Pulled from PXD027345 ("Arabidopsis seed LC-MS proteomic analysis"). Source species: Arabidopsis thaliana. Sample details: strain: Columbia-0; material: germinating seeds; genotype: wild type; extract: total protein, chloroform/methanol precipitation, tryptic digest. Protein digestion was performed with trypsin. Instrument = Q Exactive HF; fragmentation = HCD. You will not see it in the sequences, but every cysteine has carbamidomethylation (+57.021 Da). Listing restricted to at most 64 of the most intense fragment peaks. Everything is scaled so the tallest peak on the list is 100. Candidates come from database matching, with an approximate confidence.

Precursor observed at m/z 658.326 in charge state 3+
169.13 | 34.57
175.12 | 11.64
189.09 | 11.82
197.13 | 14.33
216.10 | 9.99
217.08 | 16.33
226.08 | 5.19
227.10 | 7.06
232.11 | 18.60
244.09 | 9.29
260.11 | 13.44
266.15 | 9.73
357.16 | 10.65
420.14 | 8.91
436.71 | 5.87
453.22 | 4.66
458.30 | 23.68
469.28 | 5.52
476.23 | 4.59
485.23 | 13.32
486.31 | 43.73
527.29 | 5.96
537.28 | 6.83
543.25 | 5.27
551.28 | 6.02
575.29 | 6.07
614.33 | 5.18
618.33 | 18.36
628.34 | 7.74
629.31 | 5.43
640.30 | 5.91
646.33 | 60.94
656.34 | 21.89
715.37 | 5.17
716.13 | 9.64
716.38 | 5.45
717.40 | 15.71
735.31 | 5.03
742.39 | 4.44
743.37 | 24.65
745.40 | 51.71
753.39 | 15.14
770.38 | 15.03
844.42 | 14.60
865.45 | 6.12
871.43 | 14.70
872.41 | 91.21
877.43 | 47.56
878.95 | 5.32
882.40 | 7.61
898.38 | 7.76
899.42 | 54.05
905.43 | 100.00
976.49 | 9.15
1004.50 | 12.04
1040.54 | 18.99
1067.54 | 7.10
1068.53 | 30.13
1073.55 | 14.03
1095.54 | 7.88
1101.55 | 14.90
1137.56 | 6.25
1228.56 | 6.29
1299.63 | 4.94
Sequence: SELRQEEPVCVCPTLR
Estimated confidence: 99%
Molecular formula: C81H137N25O28S2 | Bonds covered: 10 of 15 | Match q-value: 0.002 | Residues whose order the peaks leave open: S1-E2, L3-Q5, P13-L15
Peak assignments:
169.13 | 34.57 [internal-PV-CO]
175.12 | 11.64 [y1]
189.09 | 11.82 [a2]
197.13 | 14.33 [internal-PV]
216.10 | 9.99 [n/a]
217.08 | 16.33 [b2]
226.08 | 5.19 [n/a]
227.10 | 7.06 [internal-EP]
232.11 | 18.60 [internal-VC-CO]
244.09 | 9.29 [n/a]
260.11 | 13.44 [internal-VC]
266.15 | 9.73 [n/a]
357.16 | 10.65 [internal-PVC]
420.14 | 8.91 [internal-CVC]
436.71 | 5.87 [b7 2+]
453.22 | 4.66 [y7 2+]
458.30 | 23.68 [n/a]
469.28 | 5.52 [y4-NH3]
476.23 | 4.59 [b8-H2O 2+]
485.23 | 13.32 [b8 2+]
486.31 | 43.73 [y4]
527.29 | 5.96 [internal-ELRQ]
537.28 | 6.83 [n/a]
543.25 | 5.27 [internal-RQEE]
551.28 | 6.02 [y9 2+]
575.29 | 6.07 [n/a]
614.33 | 5.18 [b5]
618.33 | 18.36 [n/a]
628.34 | 7.74 [n/a]
629.31 | 5.43 [y5-NH3]
640.30 | 5.91 [n/a]
646.33 | 60.94 [y5]
656.34 | 21.89 [n/a]
715.37 | 5.17 [a6]
716.13 | 9.64 [n/a]
716.38 | 5.45 [n/a]
717.40 | 15.71 [n/a]
735.31 | 5.03 [n/a]
742.39 | 4.44 [n/a]
743.37 | 24.65 [b6]
745.40 | 51.71 [y6]
753.39 | 15.14 [n/a]
770.38 | 15.03 [n/a]
844.42 | 14.60 [a7]
865.45 | 6.12 [n/a]
871.43 | 14.70 [n/a]
872.41 | 91.21 [b7]
877.43 | 47.56 [n/a]
878.95 | 5.32 [y14 2+]
882.40 | 7.61 [n/a]
898.38 | 7.76 [n/a]
899.42 | 54.05 [n/a]
905.43 | 100.00 [y7]
976.49 | 9.15 [n/a]
1004.50 | 12.04 [y8]
1040.54 | 18.99 [a9]
1067.54 | 7.10 [n/a]
1068.53 | 30.13 [b9]
1073.55 | 14.03 [n/a]
1095.54 | 7.88 [n/a]
1101.55 | 14.90 [y9]
1137.56 | 6.25 [n/a]
1228.56 | 6.29 [b10]
1299.63 | 4.94 [n/a]